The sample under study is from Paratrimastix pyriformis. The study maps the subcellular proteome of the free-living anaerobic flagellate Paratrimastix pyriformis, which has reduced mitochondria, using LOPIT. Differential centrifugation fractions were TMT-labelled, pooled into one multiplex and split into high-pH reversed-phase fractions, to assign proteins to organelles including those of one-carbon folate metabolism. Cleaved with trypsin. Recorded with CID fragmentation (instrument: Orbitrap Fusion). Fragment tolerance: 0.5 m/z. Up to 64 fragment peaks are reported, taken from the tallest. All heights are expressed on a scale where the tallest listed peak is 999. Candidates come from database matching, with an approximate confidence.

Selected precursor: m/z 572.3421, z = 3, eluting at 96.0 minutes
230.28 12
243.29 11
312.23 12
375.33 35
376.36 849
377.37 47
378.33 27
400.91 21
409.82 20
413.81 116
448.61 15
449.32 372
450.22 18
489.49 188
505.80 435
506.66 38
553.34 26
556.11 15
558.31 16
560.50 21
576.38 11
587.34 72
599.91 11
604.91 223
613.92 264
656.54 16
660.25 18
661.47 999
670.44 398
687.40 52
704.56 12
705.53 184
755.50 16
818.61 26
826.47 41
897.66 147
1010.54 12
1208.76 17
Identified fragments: y1 +K(+229.16) at 376.36 | y2 +I at 489.49 | y4 +ES at 705.53 | y5 +I at 818.61 | y5^2 at 409.82 | b4 at 587.34 | b6 +PA at 755.50 | b7 +A at 826.47 | b7^2 at 413.81 | b8 +A at 897.66 | b8^2 at 449.32 | b9^2 +I at 505.80 | b11^2 +ES at 613.92 | b12^2 +I at 670.44 | y4-H2O at 687.40 | b11-H2O^2 at 604.91 | b12-H2O^2 at 661.47 | y1 isotope at 377.37
Proposed sequence: (+229.16)-ANTAPAAAIESIK(+229.16)
Match probability: 0.99
Competing matches: none
Modified residues: a TMT 6/10/11-plex tag on the N-terminus and a TMT 6/10/11-plex tag on K13
Elemental formula: C70[13C]8H133N17[15N]2O23
Mass error: +0.8 ppm
Cleavages seen: 7 of 12
Taxon: Paratrimastix pyriformis
Observed mass: 1714.004 Da